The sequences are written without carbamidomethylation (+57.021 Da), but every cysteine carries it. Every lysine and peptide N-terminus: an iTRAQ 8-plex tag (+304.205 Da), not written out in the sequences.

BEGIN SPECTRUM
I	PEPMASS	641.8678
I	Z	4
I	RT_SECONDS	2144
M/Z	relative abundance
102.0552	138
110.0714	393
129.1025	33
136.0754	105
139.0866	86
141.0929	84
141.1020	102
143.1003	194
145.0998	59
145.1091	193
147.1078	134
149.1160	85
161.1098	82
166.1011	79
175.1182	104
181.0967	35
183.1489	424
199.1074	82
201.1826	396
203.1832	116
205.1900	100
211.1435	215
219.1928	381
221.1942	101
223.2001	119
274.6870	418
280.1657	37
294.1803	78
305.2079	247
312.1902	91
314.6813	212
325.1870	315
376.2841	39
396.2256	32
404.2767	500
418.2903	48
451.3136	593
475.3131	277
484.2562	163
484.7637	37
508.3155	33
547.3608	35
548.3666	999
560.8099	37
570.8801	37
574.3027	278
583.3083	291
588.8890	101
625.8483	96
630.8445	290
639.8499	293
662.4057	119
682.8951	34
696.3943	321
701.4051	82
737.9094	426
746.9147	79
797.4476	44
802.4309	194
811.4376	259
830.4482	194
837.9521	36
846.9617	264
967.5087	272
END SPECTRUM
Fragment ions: 451.3136 (y1 +K), 548.3666 (y2 +P), 274.6870 (y2^2+), 662.4057 (y3 +N), 404.2767 (b1 +V), 475.3131 (b2 +A), 701.4051 (b4 +PE), 830.4482 (b5 +E), 967.5087 (b6 +H), 484.2562 (b6^2+), 583.3083 (b8^2+ +PT), 639.8499 (b9^2+ +L), 696.3943 (b10^2+ +L), 746.9147 (b11^2+ +T), 811.4376 (b12^2+ +E), 846.9617 (b13^2+ +A), 574.3027 (b8-18^2+), 630.8445 (b9-18^2+), 737.9094 (b11-18^2+), 802.4309 (b12-18^2+), 837.9521 (b13-18^2+), 376.2841 (a1), 181.0967 (internal PT-18), 183.1489 (internal PL-28), 199.1074 (internal PT), 211.1435 (internal PL), 294.1803 (internal PTL-18), 312.1902 (internal PTL), 325.1870 (internal PLN), 102.0552 (immonium E), 110.0714 (immonium H), 305.2079 (cleaved tag)
Sequences that fit: {"VAPEEHPTLLTEAPLNPK": "99%"}
Chemical formula: C102[13C]14H190N28[15N]2O34
Error: -2.0 ppm

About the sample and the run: The sample was digested using trypsin. Data were collected on Q Exactive.